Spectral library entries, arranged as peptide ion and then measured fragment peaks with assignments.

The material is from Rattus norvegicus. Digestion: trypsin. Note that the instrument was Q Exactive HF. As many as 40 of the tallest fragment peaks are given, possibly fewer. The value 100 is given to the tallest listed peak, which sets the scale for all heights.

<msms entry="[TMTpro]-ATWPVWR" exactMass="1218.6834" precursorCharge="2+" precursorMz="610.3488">
<masses>110.071 120.081 158.092 159.092 175.119 230.170 233.180 305.214 312.178 323.225 327.145 344.172 348.257 361.198 376.251 383.208 440.283 451.320 477.299 540.293 557.319 635.383 645.369 663.379 765.370 844.447 859.500 987.517 990.528 1014.527 1018.538 1041.530 1045.539 1059.554 1062.564 1089.556 1219.690 1246.732 1359.817 1484.788</masses>
<heights>15 7 3 12 17 4 3 5 6 9 4 9 4 3 5 3 9 5 8 10 8 4 3 16 6 5 8 4 4 3 5 8 14 88 100 13 53 3 3 4</heights>
<label>"" "" "y1-NH3" "immonium W" "y1" "" "" "tag ion" "" "" "" "y2-NH3" "a1" "y2" "b1" "int. WPV" "" "" "b2" "y4-NH3" "y4" "a3" "b3-H2O" "b3" "" "y6" "b5" "" "" "" "" "" "" "" "" "" "parent" "" "" ""</label>
</msms>
ID confidence: almost certain, 98%

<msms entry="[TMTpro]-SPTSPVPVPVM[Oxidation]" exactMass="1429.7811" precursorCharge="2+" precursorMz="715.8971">
<masses>110.071 120.081 166.053 169.134 197.129 199.108 265.122 294.182 298.176 305.215 312.192 323.225 362.175 392.247 451.320 522.358 566.347 590.348 649.385 651.401 659.369 660.403 677.380 712.433 756.422 773.487 780.446 816.491 845.506 873.501 938.526 970.555 1005.536 1006.539 1009.564 1015.612 1041.628 1069.623 1114.582 1122.645</masses>
<heights>16 20 46 49 39 6 20 14 9 6 12 9 100 34 13 7 5 11 8 5 17 9 41 5 8 6 7 5 24 61 8 7 6 30 15 5 11 16 8 13</heights>
<label>"" "" "y1" "int. PV-CO" "int. PV" "int. PT" "y2" "int. PVP" "y3-CH4SO" "tag ion" "" "" "y3" "b1" "" "" "" "b3" "a4" "" "b4-H2O" "" "b4" "" "b5-H2O" "" "" "" "a6" "b6" "" "b7" "" "" "" "" "a8" "b8" "" ""</label>
</msms>
ID confidence: almost certain, 99%

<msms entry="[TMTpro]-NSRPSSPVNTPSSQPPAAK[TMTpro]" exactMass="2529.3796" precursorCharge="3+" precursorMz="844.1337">
<masses>230.170 400.183 451.320 522.357 593.394 627.364 629.372 662.391 690.447 787.499 898.534 933.506 1101.634 1129.629 1215.676 1243.672 1300.693 1316.724 1326.707 1344.719 1500.809 1528.803 1555.763 1583.760 1587.841 1597.824 1615.837 1632.861 1697.885 1715.899 1725.880 1743.894 1840.944 2216.130 2299.215 2352.229 2355.236 2370.250 2512.362 2530.386</masses>
<heights>2 2 9 11 9 4 6 3 39 100 3 3 5 5 2 14 7 20 5 25 3 11 3 5 8 11 19 16 7 37 18 53 2 2 3 6 7 40 9 26</heights>
<label>"" "int. NTPS" "y1" "y2" "y3" "" "" "b3" "y4" "y5" "y6-NH3" "b6" "a8" "b8" "a9" "b9" "" "a10" "b10-H2O" "b10" "a12" "b12" "" "" "a13" "b13-H2O" "b13" "" "" "a14" "b14-H2O" "b14" "b15" "" "" "" "" "" "" "parent"</label>
</msms>
ID confidence: almost certain, 99%

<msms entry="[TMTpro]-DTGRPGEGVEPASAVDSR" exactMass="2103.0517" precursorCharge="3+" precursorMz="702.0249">
<masses>110.071 158.092 175.119 230.170 245.124 262.151 323.225 420.241 717.386 734.411 802.406 931.448 1017.528 1057.524 1087.539 1142.522 1145.533 1274.666 1302.662 1370.655 1423.682 1470.754 1539.772 1557.783 1600.825 1628.820 1681.777 1684.825 1685.791 1727.889 1842.915 1874.894 1901.901 1925.900 1929.916 1942.921 1946.934 1972.921 2086.050 2104.060</masses>
<heights>2 2 4 2 2 42 4 4 4 3 13 3 2 2 4 2 2 2 11 9 4 3 3 5 2 7 8 23 9 3 31 2 2 6 9 39 50 9 4 100</heights>
<label>"" "y1-NH3" "y1" "" "y2-NH3" "y2" "" "b1" "b4-NH3" "b4" "y8" "y9" "b7" "b8-NH3" "y11" "" "" "a10" "b10" "y14" "" "b12" "b13-H2O" "b13" "a14" "b14" "" "y17" "" "b15" "b16" "" "" "" "" "" "" "" "" "parent"</label>
</msms>
ID confidence: almost certain, 99%

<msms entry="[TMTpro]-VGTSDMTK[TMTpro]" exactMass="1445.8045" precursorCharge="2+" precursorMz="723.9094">
<masses>110.071 175.119 230.170 232.177 233.180 305.214 323.225 376.288 388.288 404.283 451.320 461.304 552.368 562.352 649.385 683.408 714.903 764.411 798.435 883.399 885.468 887.414 895.451 986.516 996.498 1004.576 1014.509 1043.537 1053.500 1060.522 1142.604 1214.639 1217.650 1241.649 1268.663 1271.673 1285.674 1289.686 1317.682 1446.811</masses>
<heights>5 4 11 4 8 13 11 9 3 17 13 4 8 6 3 16 3 21 5 3 7 3 8 3 7 3 3 22 2 3 7 6 6 3 9 9 73 82 3 100</heights>
<label>"" "" "" "" "" "tag ion" "" "a1" "" "b1" "y1" "b2" "y2" "b3" "b4" "y3" "parent-H2O++" "b5" "y4" "" "y5" "" "b6" "y6" "b7" "" "" "y7" "" "" "" "" "" "" "" "" "" "" "" "parent"</label>
</msms>
ID confidence: almost certain, 99%